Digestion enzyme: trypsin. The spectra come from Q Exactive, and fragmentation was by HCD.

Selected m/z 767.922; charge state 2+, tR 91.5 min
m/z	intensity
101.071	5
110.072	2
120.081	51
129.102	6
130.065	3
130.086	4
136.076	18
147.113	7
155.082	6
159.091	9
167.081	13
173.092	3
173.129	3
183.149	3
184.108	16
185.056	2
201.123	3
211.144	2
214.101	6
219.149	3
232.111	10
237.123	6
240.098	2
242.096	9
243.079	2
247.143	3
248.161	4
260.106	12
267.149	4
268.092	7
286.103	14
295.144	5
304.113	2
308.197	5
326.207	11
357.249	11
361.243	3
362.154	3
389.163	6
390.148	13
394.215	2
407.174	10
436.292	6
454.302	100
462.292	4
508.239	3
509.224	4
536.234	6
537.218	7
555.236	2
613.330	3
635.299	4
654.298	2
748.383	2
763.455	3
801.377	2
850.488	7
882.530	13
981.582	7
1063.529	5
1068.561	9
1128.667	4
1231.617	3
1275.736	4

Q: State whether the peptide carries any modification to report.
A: No.

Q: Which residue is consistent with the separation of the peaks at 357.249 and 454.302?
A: Subtraction gives 97.053, which matches the residue mass of proline (P) (97.053).

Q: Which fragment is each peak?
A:
- 101.071: a1
- 120.081: immonium F
- 129.102: y1-H2O
- 130.086: y1-NH3
- 147.113: y1
- 173.129: int LS-CO
- 183.149: int PI-CO
- 201.123: int LS
- 211.144: int PI
- 219.149: int FV-CO
- 232.111: a2
- 242.096: b2-H2O
- 243.079: b2-NH3
- 247.143: int FV
- 260.106: b2
- 267.149: int FF-CO
- 295.144: int FF
- 308.197: int PPI
- 357.249: y3
- 389.163: b3-H2O
- 390.148: b3-NH3
- 394.215: int FFV
- 407.174: b3
- 436.292: y4-H2O
- 454.302: y4
- 536.234: b4-H2O
- 537.218: b4-NH3
- 635.299: b5-H2O
- 748.383: b6-H2O
- 882.530: y8
- 1063.529: b9-H2O
- 1128.667: y10
- 1275.736: y11

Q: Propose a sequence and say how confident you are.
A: QMFFVLSLDPPIK - 99%

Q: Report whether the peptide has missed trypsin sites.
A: Count: 0.